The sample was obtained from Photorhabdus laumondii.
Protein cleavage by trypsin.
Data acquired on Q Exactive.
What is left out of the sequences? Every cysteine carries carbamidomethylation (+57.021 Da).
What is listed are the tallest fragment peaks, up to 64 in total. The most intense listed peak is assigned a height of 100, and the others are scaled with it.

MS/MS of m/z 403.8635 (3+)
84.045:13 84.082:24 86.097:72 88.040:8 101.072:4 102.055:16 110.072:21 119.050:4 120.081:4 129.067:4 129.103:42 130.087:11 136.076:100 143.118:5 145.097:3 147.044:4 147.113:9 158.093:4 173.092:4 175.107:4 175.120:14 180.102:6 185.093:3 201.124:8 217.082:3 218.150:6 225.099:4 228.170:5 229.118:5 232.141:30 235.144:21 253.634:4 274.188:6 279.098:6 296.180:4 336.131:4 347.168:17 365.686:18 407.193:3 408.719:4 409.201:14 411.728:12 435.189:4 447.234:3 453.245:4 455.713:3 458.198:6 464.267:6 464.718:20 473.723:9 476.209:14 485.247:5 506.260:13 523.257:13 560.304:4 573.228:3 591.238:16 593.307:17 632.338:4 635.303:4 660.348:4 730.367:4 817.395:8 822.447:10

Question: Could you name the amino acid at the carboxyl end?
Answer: The residue is arginine (R).

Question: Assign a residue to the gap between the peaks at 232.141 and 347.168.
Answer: gap=115.027; residue=aspartate (D); residue mass=115.027

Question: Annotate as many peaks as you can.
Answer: y1 +R = 175.120 | y2 +G = 232.141 | y3 +D = 347.168 | y4 +E = 476.209 | y5 +D = 591.238 | b2 +VK = 228.170 | b4 +YD = 506.260 | b4^2+ = 253.634 | y1-NH3 = 158.093 | y4-H2O = 458.198 | y5-H2O = 573.228 | internal DI-CO = 201.124 | internal DI = 229.118 | internal YD = 279.098 | internal KYD = 407.193 | immonium E-H2O = 84.045 | immonium K-NH3 = 84.082 | immonium L/I = 86.097 | immonium D = 88.040 | immonium E = 102.055 | immonium Y = 136.076

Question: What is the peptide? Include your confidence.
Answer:
1. VKYDIDEDGR - confident